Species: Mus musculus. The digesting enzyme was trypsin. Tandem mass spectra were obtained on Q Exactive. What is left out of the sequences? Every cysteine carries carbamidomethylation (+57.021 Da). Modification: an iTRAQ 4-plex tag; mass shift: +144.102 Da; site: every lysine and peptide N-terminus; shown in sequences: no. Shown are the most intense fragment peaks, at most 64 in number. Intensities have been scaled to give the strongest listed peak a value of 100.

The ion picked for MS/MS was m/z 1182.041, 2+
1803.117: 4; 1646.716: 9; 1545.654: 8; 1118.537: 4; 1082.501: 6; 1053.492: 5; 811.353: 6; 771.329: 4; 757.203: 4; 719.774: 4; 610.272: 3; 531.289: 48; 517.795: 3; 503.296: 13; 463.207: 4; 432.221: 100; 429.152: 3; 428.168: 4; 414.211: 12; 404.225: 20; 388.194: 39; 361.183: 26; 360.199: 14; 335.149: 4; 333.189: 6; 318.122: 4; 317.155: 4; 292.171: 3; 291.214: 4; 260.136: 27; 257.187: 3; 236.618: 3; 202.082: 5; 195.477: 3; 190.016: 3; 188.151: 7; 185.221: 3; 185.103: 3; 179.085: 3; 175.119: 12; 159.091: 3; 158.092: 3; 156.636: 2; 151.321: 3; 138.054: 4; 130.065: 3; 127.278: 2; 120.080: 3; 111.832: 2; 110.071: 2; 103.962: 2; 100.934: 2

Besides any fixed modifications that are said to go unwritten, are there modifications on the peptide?
Negative.

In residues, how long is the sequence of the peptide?
Residues: 20.

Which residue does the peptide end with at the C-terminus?
Arginine (R).

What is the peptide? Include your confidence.
DTAVWTGGSMMASLNSFQCR
Conf.: near certain, 99%

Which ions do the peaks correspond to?
175.119 -> y1, 335.149 -> y2, 463.207 -> y3, 610.272 -> y4, 811.353 -> y6, 1082.501 -> y9, 1545.654 -> y14, 1646.716 -> y15, 260.136 -> b1, 361.183 -> b2, 432.221 -> b3, 531.289 -> b4, 158.092 -> y1-NH3, 318.122 -> y2-NH3, 414.211 -> b3-H2O, 333.189 -> a2, 404.225 -> a3, 503.296 -> a4, 202.082 -> int(NS), 120.080 -> Imm-F, 159.091 -> Imm-W